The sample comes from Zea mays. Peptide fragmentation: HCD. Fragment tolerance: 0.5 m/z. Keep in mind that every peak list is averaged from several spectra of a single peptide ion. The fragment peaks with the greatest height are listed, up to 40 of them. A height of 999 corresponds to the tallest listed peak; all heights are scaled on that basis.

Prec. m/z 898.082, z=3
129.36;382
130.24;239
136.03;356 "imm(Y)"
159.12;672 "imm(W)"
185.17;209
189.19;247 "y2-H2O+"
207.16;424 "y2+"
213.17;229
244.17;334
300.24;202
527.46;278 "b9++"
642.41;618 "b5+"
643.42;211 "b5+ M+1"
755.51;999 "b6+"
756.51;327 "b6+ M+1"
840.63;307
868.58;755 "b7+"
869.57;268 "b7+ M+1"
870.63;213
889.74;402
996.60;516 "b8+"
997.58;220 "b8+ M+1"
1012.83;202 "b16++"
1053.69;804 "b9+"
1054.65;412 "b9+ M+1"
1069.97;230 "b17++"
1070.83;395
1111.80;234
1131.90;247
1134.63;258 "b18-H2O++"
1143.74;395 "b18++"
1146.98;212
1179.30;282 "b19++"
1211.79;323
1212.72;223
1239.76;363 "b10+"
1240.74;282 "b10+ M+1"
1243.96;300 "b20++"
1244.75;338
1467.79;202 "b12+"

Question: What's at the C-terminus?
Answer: S (serine).

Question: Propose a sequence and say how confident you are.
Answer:
#1 RQEVEIIQGWIDQYHQDM(+15.99)AETS	99%